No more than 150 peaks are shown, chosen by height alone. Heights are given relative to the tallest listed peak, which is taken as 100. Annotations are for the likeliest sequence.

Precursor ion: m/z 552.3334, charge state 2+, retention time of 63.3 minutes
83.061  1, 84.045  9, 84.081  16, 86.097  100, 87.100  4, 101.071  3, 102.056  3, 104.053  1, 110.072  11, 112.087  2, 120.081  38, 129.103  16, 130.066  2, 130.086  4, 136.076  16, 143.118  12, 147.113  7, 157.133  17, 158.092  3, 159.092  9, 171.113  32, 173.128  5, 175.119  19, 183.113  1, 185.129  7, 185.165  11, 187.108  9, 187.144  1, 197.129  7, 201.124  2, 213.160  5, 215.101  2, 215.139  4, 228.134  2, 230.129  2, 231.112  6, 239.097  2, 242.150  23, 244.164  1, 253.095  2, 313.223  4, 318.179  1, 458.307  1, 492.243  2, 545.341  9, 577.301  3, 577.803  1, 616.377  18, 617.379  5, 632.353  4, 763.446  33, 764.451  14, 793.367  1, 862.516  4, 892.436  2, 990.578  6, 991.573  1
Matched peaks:
- y1, 175.119
- y4, 458.307
- y5, 545.341
- y6, 616.377
- y7, 763.446
- y8, 862.516
- y10, 990.578
- b2, 171.113
- b3, 242.150
- y1-NH3, 158.092
- a2, 143.118
- int GAV, 228.134
- int AVF, 318.179
- imm(L/I), 86.097
- imm(R-NH3), 112.087
- imm(F), 120.081
- imm(L/I) iso1, 87.100
- y6 iso1, 617.379
- y7 iso1, 764.451
- y10 iso1, 991.573
Peptide: LGAVFASGLLR
Reliability: 0.99
Modifications: none; Molecular formula: C51H86N14O13; Theoretical neutral mass: 1102.6499 Da; Error: +2.1 ppm; Explained intensity: 62%; Cleavages seen: 8 of 10; Residues whose order the peaks leave open: G8-L10

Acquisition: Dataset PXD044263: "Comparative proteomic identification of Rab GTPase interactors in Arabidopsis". Sample origin: Arabidopsis thaliana. Sample details: strain: Col-0; material: roots; treatment: naphthyl acetic acid; dose: 5 µM; time: 3 days after treatment (17 days growth); medium: 0.3x Murashige and Skoog, 1% sucrose, liquid; extract: anti-GFP co-immunoprecipitation of crosslinked microsomes. Protein digestion was performed with trypsin. Mass spectrometer: Q Exactive.